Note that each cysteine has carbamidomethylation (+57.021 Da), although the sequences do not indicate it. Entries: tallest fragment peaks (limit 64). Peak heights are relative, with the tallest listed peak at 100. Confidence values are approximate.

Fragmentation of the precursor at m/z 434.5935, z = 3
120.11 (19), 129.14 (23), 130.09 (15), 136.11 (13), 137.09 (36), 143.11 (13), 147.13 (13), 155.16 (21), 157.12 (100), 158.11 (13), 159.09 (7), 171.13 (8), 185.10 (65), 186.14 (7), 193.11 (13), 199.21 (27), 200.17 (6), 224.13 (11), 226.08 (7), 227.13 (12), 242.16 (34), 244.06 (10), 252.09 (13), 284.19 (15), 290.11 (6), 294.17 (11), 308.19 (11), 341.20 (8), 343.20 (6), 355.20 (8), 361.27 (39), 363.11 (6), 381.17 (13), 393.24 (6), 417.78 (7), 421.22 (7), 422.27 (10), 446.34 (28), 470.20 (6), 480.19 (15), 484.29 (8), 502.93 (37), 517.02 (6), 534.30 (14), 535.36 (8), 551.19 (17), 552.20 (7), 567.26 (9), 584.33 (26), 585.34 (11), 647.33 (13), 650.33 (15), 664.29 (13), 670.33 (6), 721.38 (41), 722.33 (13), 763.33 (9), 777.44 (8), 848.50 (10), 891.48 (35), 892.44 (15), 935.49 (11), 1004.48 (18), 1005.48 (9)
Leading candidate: LAILGIHNEVSK[Label:13C(6)15N(2)]
P(correct): 0.99
Also possible: none close
PTMs: a heavy SILAC label on K12
Chemical formula: C52[13C]6H100N14[15N]2O17
Calculated monoisotopic mass: 1300.7594 Da
Mass error: -0.6 ppm
Share of listed intensity explained: 56%
Bond coverage: 10 of 11
Source protein: Alpha-actinin-1 (ACTN1, P12814)
Species: Homo sapiens
Fragment ions: y1 +K[Label:13C(6)15N(2)] (155.16), y2 +S (242.16), y3 +V (341.20), y3²⁺ (171.13), y4 +E (470.20), y5 +N (584.33), y6 +H (721.38), y6²⁺ (361.27), y7²⁺ +I (417.78), y8 +G (891.48), y8²⁺ (446.34), y9 +L (1004.48), y9²⁺ (502.93), b2 +LA (185.10), y1-H2O (137.09), y2-H2O (224.13), y5-NH3 (567.26), b4-H2O (393.24), a2 (157.12), y5 13C (585.34), y6 13C (722.33), y8 13C (892.44), y9 13C (1005.48)

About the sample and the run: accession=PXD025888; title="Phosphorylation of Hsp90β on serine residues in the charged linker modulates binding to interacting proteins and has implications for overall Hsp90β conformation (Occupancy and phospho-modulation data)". The sample material stems from Homo sapiens. Human Hsp90β phosphorylation at two linker serines was measured in cultured cell lines by targeted mass spectrometry, and compared across stresses, drugs and cellular compartments. Wild type and a non-phosphorylatable double alanine mutant were also compared for interacting proteins. Acquisition was done on Orbitrap Fusion. MS2 resolution: low (0.5 m/z tolerance).